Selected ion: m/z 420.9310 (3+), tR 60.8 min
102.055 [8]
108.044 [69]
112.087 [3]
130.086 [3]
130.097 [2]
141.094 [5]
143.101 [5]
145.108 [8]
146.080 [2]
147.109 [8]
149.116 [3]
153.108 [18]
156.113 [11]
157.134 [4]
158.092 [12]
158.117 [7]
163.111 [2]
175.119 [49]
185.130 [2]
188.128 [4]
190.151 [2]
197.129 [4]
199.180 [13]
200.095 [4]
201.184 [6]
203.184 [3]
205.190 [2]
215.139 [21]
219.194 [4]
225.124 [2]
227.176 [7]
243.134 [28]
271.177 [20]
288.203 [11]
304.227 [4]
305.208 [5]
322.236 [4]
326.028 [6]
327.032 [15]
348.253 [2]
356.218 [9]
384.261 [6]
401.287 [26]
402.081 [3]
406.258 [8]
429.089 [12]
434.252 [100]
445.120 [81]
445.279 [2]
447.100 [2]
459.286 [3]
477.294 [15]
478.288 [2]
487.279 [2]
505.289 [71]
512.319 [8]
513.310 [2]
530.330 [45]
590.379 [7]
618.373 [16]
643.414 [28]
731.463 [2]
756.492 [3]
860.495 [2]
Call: (+304.21)-EALLELLR
Estimated probability: 99%
Also possible: none
Molecular formula: C50[13C]7H101N14[15N]O16
Calculated monoisotopic mass: 1259.7756 Da
Mass error: -3.5 ppm
Explained intensity: 64%
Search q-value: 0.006
Measured neutral mass: 1259.771 Da
Residues whose order the peaks leave open: none
Peak annotations:
Imm-E	102.055
Imm-R-NH3	112.087
int(AL-CO)	157.134
y1-NH3	158.092
y1	175.119
int(AL)	185.130
int(LL-CO)	199.180
y5^3	215.139
int(LE-H2O)	225.124
int(LL)	227.176
int(LE)	243.134
y2-NH3	271.177
y2	288.203
cleaved tag	305.208
int(LLE)	356.218
y3-NH3	384.261
y3	401.287
a1	406.258
b1	434.252
a2	477.294
b2-H2O	487.279
b2	505.289
y4-H2O	512.319
y4-NH3	513.310
y4	530.330
a3	590.379
b3	618.373
y5	643.414
b4	731.463
y6	756.492
b5	860.495

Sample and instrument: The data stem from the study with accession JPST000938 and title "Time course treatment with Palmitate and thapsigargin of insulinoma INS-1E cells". Sample organism: Rattus rattus. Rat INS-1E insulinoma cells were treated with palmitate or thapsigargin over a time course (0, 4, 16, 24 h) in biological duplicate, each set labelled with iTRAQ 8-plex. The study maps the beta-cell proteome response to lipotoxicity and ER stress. Sample details: material: INS-1E insulinoma cells; strain: INS-1E. The proteins were cleaved with trypsin. Data were collected with HCD fragmentation on LTQ Orbitrap Velos.